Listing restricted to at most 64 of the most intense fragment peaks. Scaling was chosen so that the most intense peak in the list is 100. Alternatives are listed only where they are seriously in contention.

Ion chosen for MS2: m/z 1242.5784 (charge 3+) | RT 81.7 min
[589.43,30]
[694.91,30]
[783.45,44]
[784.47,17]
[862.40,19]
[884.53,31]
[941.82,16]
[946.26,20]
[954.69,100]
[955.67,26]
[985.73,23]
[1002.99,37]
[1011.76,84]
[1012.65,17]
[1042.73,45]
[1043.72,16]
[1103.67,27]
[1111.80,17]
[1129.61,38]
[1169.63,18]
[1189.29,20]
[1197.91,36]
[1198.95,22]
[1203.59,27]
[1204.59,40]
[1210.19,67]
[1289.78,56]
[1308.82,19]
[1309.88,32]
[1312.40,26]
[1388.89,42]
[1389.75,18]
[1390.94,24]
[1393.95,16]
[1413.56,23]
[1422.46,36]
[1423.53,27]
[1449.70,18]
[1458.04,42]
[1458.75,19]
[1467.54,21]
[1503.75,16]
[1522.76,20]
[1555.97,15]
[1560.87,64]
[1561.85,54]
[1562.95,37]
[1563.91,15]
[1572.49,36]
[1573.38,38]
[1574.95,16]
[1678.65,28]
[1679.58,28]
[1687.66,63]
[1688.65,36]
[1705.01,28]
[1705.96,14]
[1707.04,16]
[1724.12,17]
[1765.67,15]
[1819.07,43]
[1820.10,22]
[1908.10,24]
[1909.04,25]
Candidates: {"VPGVTQTEAGYTQGTVDNPSYGDVC[Carbamidomethyl]SGTTGHSEVVR": "99%"}
PTMs: carbamidomethylation on C25
Chemical formula: C155H241N45O60S
Calculated monoisotopic mass: 3724.6911 Da
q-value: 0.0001
From protein: Peptide methionine sulfoxide reductase A3 (MSRA3, Q9LY14)
Measured neutral mass: 3724.713 Da
Order taken from the database: V1-P2, G3-V4, T5-E8, G14-D17, P19-S20, G30-H31, S32-R36
Fragment assignments:
589.43 y5
694.91 y13++
783.45 y7
784.47 y7 isotope
884.53 y8
954.69 y18++
985.73 y9
1011.76 y19++
1042.73 y10
1043.72 y10 isotope
1103.67 b11
1129.61 y11
1197.91 y23++
1204.59 b12
1289.78 y12
1312.40 y25++
1388.89 y13
1393.95 y26++
1422.46 y27++
1458.04 y28++
1503.75 y14
1560.87 y15
1561.85 y15 isotope
1687.66 y32++
1705.01 b17
1705.96 b17 isotope
1724.12 y16
1765.67 y34++
1819.07 b18
1820.10 b18 isotope
1908.10 y18
1909.04 y18 isotope

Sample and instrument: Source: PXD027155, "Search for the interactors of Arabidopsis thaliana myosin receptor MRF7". Sample: Arabidopsis thaliana. Sample conditions: strain: Col-0; material: whole seedlings; genotype: overexpression of GFP-MRF7; treatment: GFP-Trap pull-down; time: 2 weeks; medium: half-strength MS agar; extract: GFP-Trap co-immunoprecipitate, in-gel trypsin digest. Digested with trypsin. MS/MS on LTQ Orbitrap Velos, fragmentation by CID. Fragments were measured at unit resolution, so match them within 0.5 m/z.